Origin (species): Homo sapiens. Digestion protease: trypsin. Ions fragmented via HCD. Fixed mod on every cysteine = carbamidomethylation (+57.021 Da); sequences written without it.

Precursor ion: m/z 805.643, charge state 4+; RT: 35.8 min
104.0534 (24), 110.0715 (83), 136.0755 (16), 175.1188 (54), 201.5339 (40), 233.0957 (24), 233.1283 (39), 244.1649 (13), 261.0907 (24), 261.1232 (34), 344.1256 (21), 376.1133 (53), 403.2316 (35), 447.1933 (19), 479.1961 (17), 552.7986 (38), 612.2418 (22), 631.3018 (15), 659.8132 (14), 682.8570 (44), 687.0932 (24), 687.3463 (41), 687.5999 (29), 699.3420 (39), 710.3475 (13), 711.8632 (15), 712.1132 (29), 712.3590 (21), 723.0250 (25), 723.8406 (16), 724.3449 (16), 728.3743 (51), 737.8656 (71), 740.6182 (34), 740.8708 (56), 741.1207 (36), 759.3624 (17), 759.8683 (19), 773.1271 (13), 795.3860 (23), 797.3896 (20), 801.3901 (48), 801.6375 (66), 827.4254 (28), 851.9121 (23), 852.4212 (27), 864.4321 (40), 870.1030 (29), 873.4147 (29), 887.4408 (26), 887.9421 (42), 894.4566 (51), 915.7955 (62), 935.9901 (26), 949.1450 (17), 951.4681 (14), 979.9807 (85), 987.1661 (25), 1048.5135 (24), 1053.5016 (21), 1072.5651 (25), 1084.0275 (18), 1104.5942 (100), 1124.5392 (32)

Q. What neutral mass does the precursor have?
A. First m/z − 1.00728, then × 4: 3218.543 Da.

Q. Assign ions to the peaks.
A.
y(1) +R: 175.1188
y(3) +LD: 403.2316
y(15)++: 737.8656
y(16)++ +D: 795.3860
y(17)++ +L: 851.9121
y(18)++ +A: 887.4408
y(19)++ +Q: 951.4681
y(20)++ +G: 979.9807
y(21)++ +H: 1048.5135
y(21)+++: 699.3420
y(22)++ +A: 1084.0275
y(22)+++: 723.0250
y(25)+++ +TLV: 827.4254
y(26)+++ +Q: 870.1030
y(27)+++ +H: 915.7955
y(28)++++ +V: 711.8632
y(29)+++ +D: 987.1661
y(29)++++: 740.6182
b(2) +ME: 261.0907
b(3) +D: 376.1133
b(5) +VH: 612.2418
b(9): 1053.5016
b(10) +A: 1124.5392
b(11)++ +H: 631.3018
b(12)++ +G: 659.8132
b(13)++ +Q: 723.8406
b(14)++ +A: 759.3624
b(16)++ +LD: 873.4147
a(2): 233.0957
precursor-NH3++++: 801.3901
imm(M): 104.0534
imm(H): 110.0715
y(28)++++ iso1: 712.1132
y(28)++++ iso2: 712.3590
b(13)++ iso1: 724.3449
y(29)++++ iso1: 740.8708
y(29)++++ iso2: 741.1207
b(14)++ iso1: 759.8683
precursor-NH3++++ iso1: 801.6375
y(17)++ iso1: 852.4212
y(18)++ iso1: 887.9421

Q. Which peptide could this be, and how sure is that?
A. MEDVHQTLVAHGQALDAGRGGSGATLEDLDR
Confidence: 99%
Lower-ranked matches: n/a